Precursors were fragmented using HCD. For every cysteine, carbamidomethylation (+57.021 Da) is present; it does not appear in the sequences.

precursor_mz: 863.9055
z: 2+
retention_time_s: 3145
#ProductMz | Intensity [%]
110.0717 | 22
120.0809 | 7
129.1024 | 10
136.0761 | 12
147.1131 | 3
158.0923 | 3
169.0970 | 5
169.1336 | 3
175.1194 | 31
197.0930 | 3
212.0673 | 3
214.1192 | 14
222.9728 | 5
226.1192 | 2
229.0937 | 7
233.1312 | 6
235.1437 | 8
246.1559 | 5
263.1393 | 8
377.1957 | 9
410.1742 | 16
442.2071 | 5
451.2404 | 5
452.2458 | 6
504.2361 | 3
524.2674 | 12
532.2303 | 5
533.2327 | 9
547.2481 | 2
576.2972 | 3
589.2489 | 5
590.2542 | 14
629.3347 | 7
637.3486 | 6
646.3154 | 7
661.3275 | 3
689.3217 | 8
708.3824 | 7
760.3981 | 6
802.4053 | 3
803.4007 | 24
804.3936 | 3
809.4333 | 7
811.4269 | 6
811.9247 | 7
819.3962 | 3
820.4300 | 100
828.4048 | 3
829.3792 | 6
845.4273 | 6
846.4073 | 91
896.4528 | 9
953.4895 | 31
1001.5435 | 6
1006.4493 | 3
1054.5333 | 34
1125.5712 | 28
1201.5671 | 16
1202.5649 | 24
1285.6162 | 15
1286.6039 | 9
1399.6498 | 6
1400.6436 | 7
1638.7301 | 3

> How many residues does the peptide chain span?
A total of 16 residues.

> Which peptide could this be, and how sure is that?
1. VNNNCATGSTALFMAR (very strong, 99%)

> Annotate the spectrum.
  120.0809 imm F
  158.0923 y1-17
  175.1194 y1
  197.0930 b2-17
  214.1192 b2
  246.1559 y2
  377.1957 y3
  442.2071 b4
  524.2674 y4
  637.3486 y5
  708.3824 y6
  809.4333 y7
  896.4528 y8
  953.4895 y9
  1054.5333 y10
  1125.5712 y11
  1285.6162 y12
  1399.6498 y13
  1400.6436 y13 13C

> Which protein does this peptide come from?
Sterol carrier protein 2 (SCP2, P22307), residues 90 to 105.

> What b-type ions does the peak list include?
b2 and b4.